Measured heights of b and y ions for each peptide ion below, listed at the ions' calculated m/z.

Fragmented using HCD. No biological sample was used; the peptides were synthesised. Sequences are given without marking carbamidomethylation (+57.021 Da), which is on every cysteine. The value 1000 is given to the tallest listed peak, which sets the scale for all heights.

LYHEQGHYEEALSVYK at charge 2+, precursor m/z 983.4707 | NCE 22
mz 310.176 intens 300 = y2,
mz 414.214 intens 190 = b3,
mz 496.277 intens 250 = y4,
mz 543.256 intens 210 = b4,
mz 671.315 intens 180 = b5,
mz 679.294 intens 130 = b11^2,
mz 680.398 intens 140 = y6,
mz 728.336 intens 130 = b6,
mz 735.836 intens 80 = b12^2,
mz 779.352 intens 180 = b13^2,
mz 845.397 intens 1000 = y14^2,
mz 865.395 intens 140 = b7,
mz 910.418 intens 270 = b15^2,
mz 926.929 intens 130 = y15^2,
mz 1028.458 intens 100 = b8,
mz 1238.605 intens 150 = y10,
mz 1295.627 intens 190 = y11,
mz 1423.685 intens 210 = y12,
mz 1470.665 intens 160 = b12,
mz 1552.728 intens 120 = y13,
mz 1656.765 intens 90 = b14

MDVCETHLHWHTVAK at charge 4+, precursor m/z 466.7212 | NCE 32
mz 147.113 intens 363 = y1,
mz 218.150 intens 352 = y2,
mz 247.075 intens 352 = b2,
mz 278.166 intens 44 = y5^2,
mz 317.218 intens 143 = y3,
mz 371.206 intens 165 = y6^2,
mz 418.266 intens 264 = y4,
mz 439.735 intens 99 = y7^2,
mz 496.277 intens 77 = y8^2,
mz 506.914 intens 264 = y12^3,
mz 539.937 intens 66 = y13^3,
mz 555.325 intens 209 = y5,
mz 564.807 intens 132 = y9^2,
mz 578.279 intens 88 = y14^3,
mz 615.331 intens 275 = y10^2,
mz 679.852 intens 209 = y11^2,
mz 741.404 intens 330 = y6,
mz 759.867 intens 1000 = y12^2,
mz 878.463 intens 187 = y7,
mz 991.547 intens 121 = y8

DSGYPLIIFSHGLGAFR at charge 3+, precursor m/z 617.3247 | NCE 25
mz 203.066 intens 50 = b2,
mz 260.088 intens 100 = b3,
mz 423.151 intens 70 = b4,
mz 450.246 intens 10 = y4,
mz 496.259 intens 20 = y9^2,
mz 552.801 intens 50 = y10^2,
mz 609.343 intens 70 = y11^2,
mz 620.352 intens 30 = y6,
mz 665.885 intens 40 = y12^2,
mz 714.411 intens 1000 = y13^2,
mz 757.410 intens 20 = y7,
mz 795.943 intens 40 = y14^2,
mz 824.454 intens 140 = y15^2,
mz 844.442 intens 30 = y8,
mz 991.511 intens 40 = y9,
mz 1104.595 intens 30 = y10

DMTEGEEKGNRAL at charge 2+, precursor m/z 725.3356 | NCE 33
mz 132.102 intens 20 = y1,
mz 203.139 intens 30 = y2,
mz 247.075 intens 570 = b2,
mz 329.703 intens 20 = y6^2,
mz 348.122 intens 310 = b3,
mz 359.240 intens 80 = y3,
mz 394.225 intens 30 = y7^2,
mz 458.746 intens 30 = y8^2,
mz 473.283 intens 90 = y4,
mz 477.165 intens 40 = b4,
mz 487.257 intens 470 = y9^2,
mz 530.305 intens 840 = y5,
mz 534.186 intens 50 = b5,
mz 551.778 intens 340 = y10^2,
mz 602.302 intens 1000 = y11^2,
mz 624.270 intens 170 = b11^2,
mz 658.399 intens 510 = y6,
mz 659.788 intens 140 = b12^2,
mz 663.229 intens 50 = b6,
mz 667.822 intens 490 = y12^2,
mz 787.442 intens 540 = y7,
mz 916.485 intens 200 = y8,
mz 920.367 intens 20 = b8,
mz 973.506 intens 930 = y9,
mz 1102.549 intens 390 = y10,
mz 1203.596 intens 320 = y11

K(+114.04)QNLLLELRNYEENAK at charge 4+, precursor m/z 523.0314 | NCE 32
mz 147.113 intens 90 = y1,
mz 218.150 intens 70 = y2,
mz 299.669 intens 20 = b4^2,
mz 332.193 intens 40 = y3,
mz 356.211 intens 10 = b5^2,
mz 371.204 intens 80 = b2,
mz 460.237 intens 20 = y11^3,
mz 461.235 intens 60 = y4,
mz 485.247 intens 250 = b3,
mz 512.246 intens 20 = y8^2,
mz 568.788 intens 250 = y9^2,
mz 590.278 intens 20 = y5,
mz 598.331 intens 440 = b4,
mz 633.310 intens 410 = y10^2,
mz 689.852 intens 1000 = y11^2,
mz 711.415 intens 110 = b5,
mz 746.394 intens 380 = y12^2,
mz 802.936 intens 30 = y13^2,
mz 859.957 intens 20 = y14^2,
mz 867.384 intens 20 = y7

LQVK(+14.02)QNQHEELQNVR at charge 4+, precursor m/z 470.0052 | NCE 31
mz 175.119 intens 130 = y1,
mz 242.150 intens 120 = b2,
mz 274.187 intens 100 = y2,
mz 388.230 intens 390 = y3,
mz 416.883 intens 40 = b10^3,
mz 495.778 intens 90 = b8^2,
mz 512.762 intens 40 = y8^2,
mz 512.934 intens 40 = y12^3,
mz 516.289 intens 210 = y4,
mz 545.957 intens 340 = y13^3,
mz 560.299 intens 240 = b9^2,
mz 588.643 intens 230 = y14^3,
mz 624.820 intens 1000 = b10^2,
mz 629.373 intens 100 = y5,
mz 681.362 intens 180 = b11^2,
mz 697.842 intens 20 = y11^2,
mz 745.392 intens 20 = b12^2,
mz 758.416 intens 120 = y6,
mz 768.898 intens 30 = y12^2,
mz 853.489 intens 50 = b7,
mz 887.458 intens 110 = y7,
mz 1024.517 intens 10 = y8

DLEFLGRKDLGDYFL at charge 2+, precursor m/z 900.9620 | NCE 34
mz 132.102 intens 60 = y1,
mz 229.118 intens 1000 = b2,
mz 279.170 intens 390 = y2,
mz 358.161 intens 920 = b3,
mz 442.234 intens 30 = y3,
mz 505.229 intens 210 = b4,
mz 537.783 intens 80 = b9^2,
mz 618.313 intens 40 = b5,
mz 622.835 intens 70 = b11^2,
mz 680.349 intens 540 = b12^2,
mz 722.385 intens 70 = y12^2,
mz 761.880 intens 70 = b13^2,
mz 831.436 intens 120 = b7,
mz 835.415 intens 50 = b14^2,
mz 843.448 intens 60 = y14^2,
mz 959.531 intens 140 = b8,
mz 1074.558 intens 250 = b9,
mz 1183.611 intens 270 = y10,
mz 1187.642 intens 70 = b10,
mz 1244.663 intens 110 = b11,
mz 1296.695 intens 140 = y11,
mz 1359.690 intens 440 = b12,
mz 1443.763 intens 160 = y12,
mz 1522.754 intens 80 = b13,
mz 1572.806 intens 70 = y13

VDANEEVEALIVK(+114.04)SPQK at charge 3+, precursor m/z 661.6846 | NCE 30
mz 147.113 intens 120 = y1,
mz 215.103 intens 350 = b2,
mz 286.140 intens 70 = b3,
mz 372.224 intens 340 = y3,
mz 400.183 intens 50 = b4,
mz 400.735 intens 130 = y6^2,
mz 457.277 intens 60 = y7^2,
mz 459.256 intens 480 = y4,
mz 529.225 intens 40 = b5,
mz 658.268 intens 120 = b6,
mz 663.393 intens 30 = y11^2,
mz 701.394 intens 620 = y5,
mz 727.914 intens 60 = y12^2,
mz 757.336 intens 80 = b7,
mz 792.436 intens 30 = y13^2,
mz 800.462 intens 1000 = y6,
mz 884.976 intens 70 = y15^2,
mz 886.379 intens 130 = b8,
mz 913.547 intens 600 = y7,
mz 942.489 intens 50 = y16^2,
mz 957.416 intens 230 = b9,
mz 1026.631 intens 210 = y8,
mz 1070.500 intens 70 = b10,
mz 1097.668 intens 150 = y9,
mz 1226.710 intens 120 = y10,
mz 1325.779 intens 60 = y11,
mz 1454.821 intens 50 = y12

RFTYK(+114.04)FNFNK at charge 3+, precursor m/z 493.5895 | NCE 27
mz 147.113 intens 120 = y1,
mz 261.156 intens 210 = y2,
mz 304.177 intens 80 = b2,
mz 335.171 intens 40 = y5^2,
mz 405.224 intens 320 = b3,
mz 405.716 intens 140 = b5^2,
mz 408.224 intens 260 = y3,
mz 456.240 intens 210 = y6^2,
mz 479.251 intens 60 = b6^2,
mz 522.267 intens 480 = y4,
mz 536.272 intens 40 = b7^2,
mz 537.772 intens 30 = y7^2,
mz 568.288 intens 490 = b4,
mz 609.806 intens 50 = b8^2,
mz 666.828 intens 20 = b9^2,
mz 669.336 intens 1000 = y5,
mz 810.426 intens 150 = b5,
mz 911.473 intens 80 = y6,
mz 957.494 intens 40 = b6

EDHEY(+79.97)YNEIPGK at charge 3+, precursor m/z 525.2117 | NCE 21
mz 147.113 intens 30 = y1,
mz 151.097 intens 20 = y3^2,
mz 204.134 intens 60 = y2,
mz 301.187 intens 1000 = y3,
mz 329.182 intens 50 = y6^2,
mz 377.608 intens 30 = b5^2,
mz 410.714 intens 20 = y7^2,
mz 414.271 intens 220 = y4,
mz 459.139 intens 20 = b6^2,
mz 511.178 intens 20 = b4,
mz 516.161 intens 90 = b7^2,
mz 543.314 intens 190 = y5,
mz 580.682 intens 220 = b8^2,
mz 637.224 intens 20 = b9^2,
mz 657.357 intens 180 = y6,
mz 722.793 intens 10 = y11^2,
mz 754.208 intens 150 = b5,
mz 820.420 intens 20 = y7,
mz 917.271 intens 70 = b6,
mz 1031.314 intens 40 = b7,
mz 1160.357 intens 130 = b8

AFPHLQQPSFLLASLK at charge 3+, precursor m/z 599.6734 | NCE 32
mz 147.113 intens 273 = y1,
mz 219.113 intens 636 = b2,
mz 260.197 intens 182 = y2,
mz 316.166 intens 23 = b3,
mz 347.229 intens 409 = y3,
mz 347.687 intens 68 = b6^2,
mz 411.716 intens 91 = b7^2,
mz 418.266 intens 614 = y4,
mz 453.224 intens 159 = b4,
mz 460.243 intens 45 = b8^2,
mz 488.297 intens 500 = y9^2,
mz 503.759 intens 45 = b9^2,
mz 531.350 intens 909 = y5,
mz 566.309 intens 227 = b5,
mz 644.434 intens 727 = y6,
mz 694.367 intens 477 = b6,
mz 741.427 intens 159 = y13^2,
mz 789.954 intens 500 = y14^2,
mz 791.503 intens 864 = y7,
mz 822.426 intens 682 = b7,
mz 878.535 intens 523 = y8,
mz 975.587 intens 1000 = y9,
mz 1006.510 intens 45 = b9,
mz 1103.646 intens 68 = y10,
mz 1153.579 intens 45 = b10,
mz 1231.704 intens 68 = y11,
mz 1344.789 intens 136 = y12

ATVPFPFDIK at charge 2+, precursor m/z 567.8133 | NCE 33
mz 147.113 intens 80 = y1,
mz 173.092 intens 180 = b2,
mz 260.197 intens 250 = y2,
mz 310.176 intens 20 = y5^2,
mz 375.224 intens 50 = y3,
mz 383.710 intens 20 = y6^2,
mz 432.237 intens 330 = y7^2,
mz 481.771 intens 50 = y8^2,
mz 522.292 intens 30 = y4,
mz 619.345 intens 1000 = y5,
mz 766.413 intens 150 = y6,
mz 863.466 intens 990 = y7,
mz 962.535 intens 60 = y8

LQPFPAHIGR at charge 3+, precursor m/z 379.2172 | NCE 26
mz 175.119 intens 20 = y1,
mz 232.140 intens 40 = y2,
mz 241.645 intens 110 = y4^2,
mz 242.150 intens 210 = b2,
mz 277.164 intens 50 = y5^2,
mz 325.690 intens 670 = y6^2,
mz 345.224 intens 80 = y3,
mz 399.224 intens 150 = y7^2,
mz 447.751 intens 90 = y8^2,
mz 482.283 intens 110 = y4,
mz 553.320 intens 90 = y5,
mz 650.373 intens 1000 = y6,
mz 797.442 intens 70 = y7